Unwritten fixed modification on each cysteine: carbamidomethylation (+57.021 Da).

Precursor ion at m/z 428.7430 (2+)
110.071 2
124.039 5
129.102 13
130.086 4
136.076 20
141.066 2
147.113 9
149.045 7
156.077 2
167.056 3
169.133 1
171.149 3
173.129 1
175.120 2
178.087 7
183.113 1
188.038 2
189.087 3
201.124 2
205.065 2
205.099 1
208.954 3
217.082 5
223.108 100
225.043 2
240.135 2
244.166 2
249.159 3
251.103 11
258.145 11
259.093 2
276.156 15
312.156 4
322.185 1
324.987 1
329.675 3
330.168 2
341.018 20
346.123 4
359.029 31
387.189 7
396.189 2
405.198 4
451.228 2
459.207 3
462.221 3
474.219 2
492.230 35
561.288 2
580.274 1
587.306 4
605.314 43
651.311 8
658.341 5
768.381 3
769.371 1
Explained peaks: 147.113 [y1] | 276.156 [y2] | 405.198 [y3] | 462.221 [y4] | 561.288 [y5] | 658.341 [y6] | 329.675 [y6++] | 129.102 [y1-H2O] | 130.086 [y1-NH3] | 258.145 [y2-H2O] | 387.189 [y3-H2O] | 171.149 [a2]
Rank 1: VVPVGEEK (confidence 99%)
Elemental formula: C38H65N9O13 | Monoisotopic mass: 855.4702 Da | Mass error: +1.5 ppm | Backbone bonds with an ion: 6 of 7 | From protein: Aldehyde oxidase 6 (aox6, F1Q5R8) | Residues: 755-762 | Taxon: Danio rerio | Observed mass: 855.471 Da | Cleavage: one end was not made by the enzyme

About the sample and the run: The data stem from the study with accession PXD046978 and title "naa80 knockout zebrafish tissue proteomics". Source species: Danio rerio. Tissue lysis in NP-40 buffer, reduction/alkylation, protein aggregation capture on magnetic beads, trypsin/LysC digestion, C18 desalting; nanoLC 50 cm C18, 195 min gradient, Orbitrap Exploris 480 DDA Top15 HCD. Sample conditions: material: gut; genotype: wild type. Protein cleavage by trypsin. The measurements used Orbitrap Exploris 480 as the mass spectrometer and HCD for fragmentation.